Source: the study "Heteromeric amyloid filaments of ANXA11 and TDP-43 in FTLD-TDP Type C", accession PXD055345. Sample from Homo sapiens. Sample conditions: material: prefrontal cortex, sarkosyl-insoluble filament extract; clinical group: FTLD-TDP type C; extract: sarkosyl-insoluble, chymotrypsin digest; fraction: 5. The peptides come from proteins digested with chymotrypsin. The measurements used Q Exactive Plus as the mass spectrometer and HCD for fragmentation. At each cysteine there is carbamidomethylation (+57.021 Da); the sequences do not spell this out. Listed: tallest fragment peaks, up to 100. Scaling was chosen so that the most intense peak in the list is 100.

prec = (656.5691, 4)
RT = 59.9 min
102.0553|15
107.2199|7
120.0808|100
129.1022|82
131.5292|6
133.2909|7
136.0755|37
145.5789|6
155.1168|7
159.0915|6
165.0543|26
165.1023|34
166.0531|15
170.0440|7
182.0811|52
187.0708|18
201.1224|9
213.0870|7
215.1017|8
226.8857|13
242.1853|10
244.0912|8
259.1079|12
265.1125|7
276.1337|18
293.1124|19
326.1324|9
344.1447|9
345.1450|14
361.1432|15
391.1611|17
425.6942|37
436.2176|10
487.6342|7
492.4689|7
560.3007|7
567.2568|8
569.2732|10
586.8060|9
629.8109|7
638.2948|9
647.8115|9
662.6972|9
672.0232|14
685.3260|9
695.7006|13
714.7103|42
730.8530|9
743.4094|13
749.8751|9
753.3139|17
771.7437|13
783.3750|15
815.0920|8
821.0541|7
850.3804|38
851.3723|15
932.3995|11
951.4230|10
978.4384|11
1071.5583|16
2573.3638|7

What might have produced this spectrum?
FQDIKKPAEDEWGKTPDAMKAAM[Oxidation]
Assignment confidence: very high
Next best: n/a

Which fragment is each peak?
imm. F 120.0808
y8 850.3804
y8^2 425.6942
b2 276.1337
y7 753.3139
b3 391.1611
y21^3 783.3750
y1 166.0531
imm. E 102.0553
b6-NH3 743.4094
b2-NH3 259.1079
y17^2 932.3995
y4 436.2176
y9 951.4230
y6 638.2948
b10^2 586.8060
y5 567.2568
imm. W 159.0915

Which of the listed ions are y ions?
y1, y4, y5, y6, y7, y8, y9, y17 and y21.

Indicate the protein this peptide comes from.
Ferritin light chain (FTL, P02792), residues 79 to 101.

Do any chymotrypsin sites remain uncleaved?
Missed sites: 2, after F1 and W12.

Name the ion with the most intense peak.
The ion at m/z 120.0808 is imm. F, corresponding to the immonium ion of phenylalanine.